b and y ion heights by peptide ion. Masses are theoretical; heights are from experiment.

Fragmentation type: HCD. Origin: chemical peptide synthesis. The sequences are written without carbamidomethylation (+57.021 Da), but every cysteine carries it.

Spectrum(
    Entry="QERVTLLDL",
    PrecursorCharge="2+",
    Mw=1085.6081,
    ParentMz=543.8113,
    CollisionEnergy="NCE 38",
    m_z=np.array([727.410, 247.129, 132.102, 955.521, 840.494, 614.326, 414.210, 360.213, 829.514]),
    rel=np.array([100, 63, 62, 56, 40, 38, 12, 9, 7]),
    assignment=["b(6)", "y(2)", "y(1)", "b(8)", "b(7)", "b(5)", "b(3)", "y(3)", "y(7)"]
)

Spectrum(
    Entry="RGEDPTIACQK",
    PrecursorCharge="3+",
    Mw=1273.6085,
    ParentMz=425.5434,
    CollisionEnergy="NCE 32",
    m_z=np.array([458.199, 506.239, 619.323, 435.202, 656.300, 555.252, 343.172, 275.171, 147.113, 720.371, 214.130, 328.654, 253.623, 278.130, 769.384]),
    rel=np.array([100, 52, 27, 20, 19, 13, 11, 10, 6, 4, 2, 2, 1, 1, 1]),
    assignment=["b(4)", "y(4)", "y(5)", "y(3)", "b(6)", "b(5)", "b(3)", "y(2)", "y(1)", "y(6)", "b(2)", "b(6)++", "y(4)++", "b(5)++", "b(7)"]
)

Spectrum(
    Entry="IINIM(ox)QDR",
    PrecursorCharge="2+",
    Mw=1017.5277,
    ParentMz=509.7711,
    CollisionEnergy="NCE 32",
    m_z=np.array([792.367, 565.240, 227.175, 678.324, 905.451, 341.218, 175.119, 418.204, 339.666, 453.229, 290.146, 396.687]),
    rel=np.array([100, 27, 20, 20, 20, 15, 11, 10, 3, 3, 2, 2]),
    assignment=["y(6)", "y(4)", "b(2)", "y(5)", "y(7)", "b(3)", "y(1)", "y(3)", "y(5)++", "y(7)++", "y(2)", "y(6)++"]
)